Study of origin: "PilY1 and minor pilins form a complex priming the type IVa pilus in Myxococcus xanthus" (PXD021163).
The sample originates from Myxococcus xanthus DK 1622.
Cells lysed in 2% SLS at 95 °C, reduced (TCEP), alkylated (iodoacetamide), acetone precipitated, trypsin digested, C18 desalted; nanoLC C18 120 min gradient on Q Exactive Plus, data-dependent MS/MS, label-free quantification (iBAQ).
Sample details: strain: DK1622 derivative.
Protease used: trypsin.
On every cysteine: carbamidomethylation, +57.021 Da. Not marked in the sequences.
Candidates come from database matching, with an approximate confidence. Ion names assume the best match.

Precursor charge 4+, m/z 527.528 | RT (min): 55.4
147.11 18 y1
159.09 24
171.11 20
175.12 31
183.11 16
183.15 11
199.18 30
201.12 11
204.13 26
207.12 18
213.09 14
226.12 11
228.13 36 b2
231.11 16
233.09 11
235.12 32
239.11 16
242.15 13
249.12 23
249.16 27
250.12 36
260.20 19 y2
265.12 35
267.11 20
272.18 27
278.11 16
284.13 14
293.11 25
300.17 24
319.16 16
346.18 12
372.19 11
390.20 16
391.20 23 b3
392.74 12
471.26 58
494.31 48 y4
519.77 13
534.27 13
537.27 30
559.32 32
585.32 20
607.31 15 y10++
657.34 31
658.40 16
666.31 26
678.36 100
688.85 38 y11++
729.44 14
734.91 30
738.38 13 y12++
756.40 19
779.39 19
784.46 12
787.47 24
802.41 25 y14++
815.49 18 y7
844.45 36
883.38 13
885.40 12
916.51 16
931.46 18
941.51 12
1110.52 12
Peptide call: INYLGAVYCTHHALPHLK (toss-up, 50%) / INYLGAVYCTHHALPHIK (toss-up, 50%)
These differ only by I and L, which have the same mass.